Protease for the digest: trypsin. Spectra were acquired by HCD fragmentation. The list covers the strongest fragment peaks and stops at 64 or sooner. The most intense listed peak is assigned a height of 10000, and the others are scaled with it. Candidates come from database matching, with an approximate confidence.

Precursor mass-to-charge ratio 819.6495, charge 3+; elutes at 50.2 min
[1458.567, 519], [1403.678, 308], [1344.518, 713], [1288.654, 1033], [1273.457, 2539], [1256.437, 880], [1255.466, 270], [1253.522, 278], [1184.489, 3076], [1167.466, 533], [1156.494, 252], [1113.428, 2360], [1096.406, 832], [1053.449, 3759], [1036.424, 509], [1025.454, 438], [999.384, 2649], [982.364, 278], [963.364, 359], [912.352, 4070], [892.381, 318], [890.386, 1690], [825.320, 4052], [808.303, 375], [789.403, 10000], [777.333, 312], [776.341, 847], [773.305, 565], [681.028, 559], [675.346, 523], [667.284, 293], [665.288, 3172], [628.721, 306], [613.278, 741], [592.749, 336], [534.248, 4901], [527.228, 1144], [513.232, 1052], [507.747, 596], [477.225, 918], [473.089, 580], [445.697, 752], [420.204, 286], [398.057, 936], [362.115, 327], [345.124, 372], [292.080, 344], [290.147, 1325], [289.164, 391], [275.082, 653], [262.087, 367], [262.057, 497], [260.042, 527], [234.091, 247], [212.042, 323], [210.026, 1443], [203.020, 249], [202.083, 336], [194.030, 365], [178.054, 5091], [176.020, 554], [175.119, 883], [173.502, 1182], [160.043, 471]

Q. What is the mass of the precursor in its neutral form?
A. Neutral mass = 3 × (m/z − 1.00728) = 2455.927 Da.

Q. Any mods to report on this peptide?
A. Yes - carbamidomethylation on C1, carbamidomethylation on C10 and carbamidomethylation on C14.

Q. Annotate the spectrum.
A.
ion	m/z
y1	175.119
y2	289.164
y3	420.204
y4	477.225
y5	534.248
y6	665.288
y7	825.320
y8	912.352
y9	999.384
y10	1113.428
y11	1273.457
b2	262.087
b5	613.278
b6	776.341
b7	890.386
b7(2+)	445.697
b8	1053.449
b8(2+)	527.228
b9	1184.489
b9(2+)	592.749
b10	1344.518
b11	1458.567
b12(2+)	773.305
y9-NH3	982.364
y10-NH3	1096.406
y11-NH3	1256.437
y11-NH3(2+)	628.721
b3-H2O	345.124
b8-NH3	1036.424
b9-NH3	1167.466
a2	234.091
a8	1025.454
a9	1156.494
int. NS	202.083
int. C(+57.02)N	275.082
int. MC(+57.02)	292.080
int. C(+57.02)NS	362.115

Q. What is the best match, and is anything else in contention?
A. {"C(+57.02)TTIHYNYMC(+57.02)NSSC(+57.02)MGGMNR": "99%"}